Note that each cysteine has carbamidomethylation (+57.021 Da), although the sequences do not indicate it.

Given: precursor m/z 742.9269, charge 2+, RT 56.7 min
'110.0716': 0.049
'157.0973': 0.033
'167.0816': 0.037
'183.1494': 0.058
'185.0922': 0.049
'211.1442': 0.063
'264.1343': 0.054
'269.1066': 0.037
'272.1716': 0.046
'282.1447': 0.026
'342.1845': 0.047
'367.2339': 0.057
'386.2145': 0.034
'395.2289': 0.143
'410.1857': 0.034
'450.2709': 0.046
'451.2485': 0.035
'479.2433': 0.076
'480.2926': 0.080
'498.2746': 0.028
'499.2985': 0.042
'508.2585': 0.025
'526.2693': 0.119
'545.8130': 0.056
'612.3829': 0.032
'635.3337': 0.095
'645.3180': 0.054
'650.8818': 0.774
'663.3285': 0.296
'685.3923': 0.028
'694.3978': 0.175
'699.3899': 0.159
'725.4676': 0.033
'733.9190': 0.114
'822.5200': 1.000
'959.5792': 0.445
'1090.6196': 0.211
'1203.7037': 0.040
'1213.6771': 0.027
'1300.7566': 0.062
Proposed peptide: PSPIMHPLILNPR
ID confidence: secure, 99%
Monoisotopic mass: 1483.8333 Da | Cleavages seen: 11 of 12 | From protein: Transcription factor ETV6 (ETV6, P41212) | Species: Homo sapiens | Observed mass: 1483.839 Da
Fragment assignments: imm. H (110.0716); a2 (157.0973); b2-H2O (167.0816); PI-CO internal (183.1494); b2 (185.0922); PI internal (211.1442); b3-H2O (264.1343); MH internal (269.1066); y2 (272.1716); b3 (282.1447); PIM internal (342.1845); a4 (367.2339); y3 (386.2145); b4 (395.2289); PIMH internal (479.2433); y8++ (480.2926); a5 (498.2746); y4 (499.2985); b5-H2O (508.2585); b5 (526.2693); y9++ (545.8130); y5 (612.3829); a6 (635.3337); b6-H2O (645.3180); y11++ (650.8818); b6 (663.3285); y12-H2O++ (685.3923); y12++ (694.3978); y6 (725.4676); precursor-H2O++ (733.9190); y7 (822.5200); y8 (959.5792); y9 (1090.6196); y10 (1203.7037); b11 (1213.6771); y11 (1300.7566)

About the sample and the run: Sample from Homo sapiens. Recorded for this sample: strain: U2OS; material: cells; extract: SUMO-modified peptides enriched; method: Q Exactive HF, fractionated; fraction: fraction 6. Fragmentation was carried out by HCD.